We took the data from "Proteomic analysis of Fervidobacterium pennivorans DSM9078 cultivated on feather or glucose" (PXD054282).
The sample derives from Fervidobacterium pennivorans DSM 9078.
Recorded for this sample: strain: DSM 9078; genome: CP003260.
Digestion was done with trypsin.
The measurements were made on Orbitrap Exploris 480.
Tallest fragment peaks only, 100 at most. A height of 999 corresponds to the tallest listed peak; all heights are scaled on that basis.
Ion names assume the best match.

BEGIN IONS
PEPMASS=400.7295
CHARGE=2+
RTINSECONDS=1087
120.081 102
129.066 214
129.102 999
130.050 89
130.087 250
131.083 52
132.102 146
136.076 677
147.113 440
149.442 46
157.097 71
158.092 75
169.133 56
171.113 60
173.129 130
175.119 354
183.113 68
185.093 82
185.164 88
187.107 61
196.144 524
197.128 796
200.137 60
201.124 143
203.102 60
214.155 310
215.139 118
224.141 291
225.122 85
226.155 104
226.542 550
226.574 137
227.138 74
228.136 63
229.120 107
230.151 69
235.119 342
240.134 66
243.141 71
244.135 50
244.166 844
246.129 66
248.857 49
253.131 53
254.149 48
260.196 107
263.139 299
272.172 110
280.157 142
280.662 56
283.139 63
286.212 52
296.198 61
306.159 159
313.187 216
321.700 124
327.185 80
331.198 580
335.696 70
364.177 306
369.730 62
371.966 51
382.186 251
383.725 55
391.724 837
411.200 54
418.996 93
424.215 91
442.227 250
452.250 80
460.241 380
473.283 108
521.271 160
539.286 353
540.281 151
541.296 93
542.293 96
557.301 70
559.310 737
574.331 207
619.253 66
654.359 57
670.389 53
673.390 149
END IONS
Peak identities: 147.113 = y1 +K, 244.166 = y2 +P, 331.198 = y3 +S, 460.241 = y4 +E, 559.310 = y5 +V, 280.157 = y5(2+), 129.102 = y1-H2O, 130.087 = y1-NH3, 226.155 = y2-H2O, 227.138 = y2-NH3, 313.187 = y3-H2O, 442.227 = y4-H2O, 541.296 = y5-H2O, 224.141 = b2-H2O, 225.122 = b2-NH3, 452.250 = b4-H2O, 539.286 = b5-H2O, 214.155 = a2, 391.724 = p-H2O(2+)
Rank 1: QIVESPK
ID confidence: confident, 98%
Mods: none; Elemental formula: C35H61N9O12; Mass error: +0.6 ppm; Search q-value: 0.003; Source protein: Glutamine--fructose-6-phosphate aminotransferase [isomerizing] (glmS, H9UCB6); Measured neutral mass: 799.444 Da